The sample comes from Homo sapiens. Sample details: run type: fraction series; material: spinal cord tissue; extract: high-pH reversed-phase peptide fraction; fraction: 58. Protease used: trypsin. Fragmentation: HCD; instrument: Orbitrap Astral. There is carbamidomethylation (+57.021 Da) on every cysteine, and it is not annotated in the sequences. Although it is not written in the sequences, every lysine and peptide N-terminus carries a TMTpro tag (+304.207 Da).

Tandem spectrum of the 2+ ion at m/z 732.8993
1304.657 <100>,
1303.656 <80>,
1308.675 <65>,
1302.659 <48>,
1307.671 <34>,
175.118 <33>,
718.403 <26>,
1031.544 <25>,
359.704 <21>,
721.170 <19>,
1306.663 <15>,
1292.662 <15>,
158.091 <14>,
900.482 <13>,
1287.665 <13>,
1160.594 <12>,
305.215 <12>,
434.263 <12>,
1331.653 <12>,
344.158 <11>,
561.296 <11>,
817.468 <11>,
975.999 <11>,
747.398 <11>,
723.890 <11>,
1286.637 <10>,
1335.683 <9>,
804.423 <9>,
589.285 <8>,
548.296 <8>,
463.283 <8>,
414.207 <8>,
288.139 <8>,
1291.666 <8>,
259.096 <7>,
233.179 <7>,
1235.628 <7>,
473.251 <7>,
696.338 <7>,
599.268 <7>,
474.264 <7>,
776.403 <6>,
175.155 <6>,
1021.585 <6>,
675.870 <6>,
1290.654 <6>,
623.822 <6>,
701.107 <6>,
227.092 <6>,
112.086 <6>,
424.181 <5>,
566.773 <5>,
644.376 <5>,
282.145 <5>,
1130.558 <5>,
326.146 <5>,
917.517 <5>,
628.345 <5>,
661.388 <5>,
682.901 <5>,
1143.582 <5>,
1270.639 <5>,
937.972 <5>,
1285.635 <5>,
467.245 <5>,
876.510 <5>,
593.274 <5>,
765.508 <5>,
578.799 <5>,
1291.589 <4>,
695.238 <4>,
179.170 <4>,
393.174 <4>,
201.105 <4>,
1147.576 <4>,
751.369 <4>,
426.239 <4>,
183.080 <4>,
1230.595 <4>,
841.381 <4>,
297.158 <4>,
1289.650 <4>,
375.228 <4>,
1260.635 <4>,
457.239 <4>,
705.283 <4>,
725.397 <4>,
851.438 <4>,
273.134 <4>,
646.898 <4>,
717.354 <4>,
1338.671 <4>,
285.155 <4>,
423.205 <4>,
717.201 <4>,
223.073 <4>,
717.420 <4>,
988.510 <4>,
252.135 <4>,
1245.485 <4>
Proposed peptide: ENLGVSSLGER
Reliability: 99%
Modifications: only the fixed ones | Elemental formula: C55[13C]7H106N16[15N]2O22 | Theoretical neutral mass: 1463.7905 Da | Precursor mass error: -4.4 ppm | Bond coverage: 8 of 10 | Protein's organism: Homo sapiens | Specificity: one end was not made by the enzyme | Stretches of unproven order: L8-E10
Ions assigned: 112.086 imm. R-17, 158.091 y1-17, 175.118 y1, 285.155 internal-NLG, 305.215 cleaved tag, 344.158 y3-17, 434.263 b1, 457.239 y4-17, 474.264 y4, 548.296 b2, 561.296 y5, 661.388 b3, 718.403 b4, 723.890 precursor-18^2, 747.398 y7, 804.423 y8, 817.468 b5, 900.482 y9-17, 917.517 y9, 1031.544 y10